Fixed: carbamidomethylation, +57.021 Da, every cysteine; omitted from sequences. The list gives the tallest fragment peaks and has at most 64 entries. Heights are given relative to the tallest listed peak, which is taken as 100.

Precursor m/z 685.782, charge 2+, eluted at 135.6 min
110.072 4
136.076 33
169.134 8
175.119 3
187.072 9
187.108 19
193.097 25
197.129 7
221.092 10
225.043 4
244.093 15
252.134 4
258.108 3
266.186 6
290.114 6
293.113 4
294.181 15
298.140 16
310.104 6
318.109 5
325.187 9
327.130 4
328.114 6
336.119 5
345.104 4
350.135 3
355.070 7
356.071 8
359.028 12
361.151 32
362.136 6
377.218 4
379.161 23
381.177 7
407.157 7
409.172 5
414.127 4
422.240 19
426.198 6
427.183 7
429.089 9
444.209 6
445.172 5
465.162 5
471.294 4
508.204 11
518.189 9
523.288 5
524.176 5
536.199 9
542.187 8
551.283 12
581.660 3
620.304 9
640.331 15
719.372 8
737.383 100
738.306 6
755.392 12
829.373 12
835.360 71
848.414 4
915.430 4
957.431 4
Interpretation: ADGYEPPVQES[Phospho]V
Confidence: secure
Elemental formula: C56H84N13O25P; Calculated mass: 1369.5439 Da; Neutral mass: 1369.549 Da; Residues the ladder does not order: A1-D2, P7-V8, E10-V12
Fragment annotation: y7-H3PO4 at 737.383, y7 at 835.360, Y immonium at 136.076, int GY-CO at 193.097, a4 at 379.161, y2-H3PO4 at 187.108, int PPVQ at 422.240, b3 at 244.093, y6-H3PO4 at 640.331, int PPV at 294.181, int PPVQE at 551.283, b8 at 829.373, a5 at 508.204, int GY at 221.092, b5 at 536.199, int PVQ at 325.187, b2 at 187.072, b5-H2O at 518.189, int PV-CO at 169.134, y4 at 542.187, int PV at 197.129, b4 at 407.157, y4-H3PO4 at 444.209, y6 at 738.306, int DGYE at 465.162, int DGY at 336.119, y4-H2O at 524.176, y3 at 414.127, b9 at 957.431, int YE at 293.113, int GYE at 350.135, int QE at 258.108

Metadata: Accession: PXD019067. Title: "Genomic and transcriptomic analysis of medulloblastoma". Source species: Mus musculus. Sample conditions: material: cerebellar neural progenitor cells (primary culture); extract: phosphopeptides. The digest was prepared with trypsin. Source instrument: LTQ Orbitrap Elite.